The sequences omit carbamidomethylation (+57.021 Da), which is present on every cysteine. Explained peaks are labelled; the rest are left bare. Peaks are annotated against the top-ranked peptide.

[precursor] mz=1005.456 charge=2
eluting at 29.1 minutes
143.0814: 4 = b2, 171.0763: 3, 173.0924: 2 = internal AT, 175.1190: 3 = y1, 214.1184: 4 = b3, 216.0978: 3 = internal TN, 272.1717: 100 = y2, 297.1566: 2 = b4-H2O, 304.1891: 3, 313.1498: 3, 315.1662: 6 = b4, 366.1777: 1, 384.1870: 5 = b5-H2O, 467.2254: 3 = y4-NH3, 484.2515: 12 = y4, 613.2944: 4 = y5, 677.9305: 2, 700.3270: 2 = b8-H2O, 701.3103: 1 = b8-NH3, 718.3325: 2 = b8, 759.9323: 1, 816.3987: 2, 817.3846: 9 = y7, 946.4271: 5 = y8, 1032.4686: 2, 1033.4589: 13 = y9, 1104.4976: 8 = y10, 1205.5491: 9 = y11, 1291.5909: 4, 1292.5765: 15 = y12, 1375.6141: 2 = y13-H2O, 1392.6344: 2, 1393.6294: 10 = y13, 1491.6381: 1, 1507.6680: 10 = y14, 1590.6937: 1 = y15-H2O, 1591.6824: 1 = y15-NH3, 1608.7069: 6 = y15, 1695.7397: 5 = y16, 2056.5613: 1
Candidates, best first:
1. AAATSTNTSTASEGFQ[Deamidated]PDPR - 99%
Formula: C82H128N24O35; Protein: RNA-binding protein (slr0193, Q55765); Precursor neutral mass: 2008.897 Da; Order not shown by the fragments: G14-F15, P17-D18

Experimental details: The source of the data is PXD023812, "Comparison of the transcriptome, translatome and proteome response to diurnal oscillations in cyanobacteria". The sample is from Synechocystis sp. PCC 6803 substr. GT-I. Experimental condition: strain: PCC 6803 substrain GT-I; material: cells; medium: BG-11; setting: turbidostat photobioreactor, artificial day-night light regime, 7% CO2. Protease for the digest: trypsin. These are HCD spectra acquired on Q Exactive HF.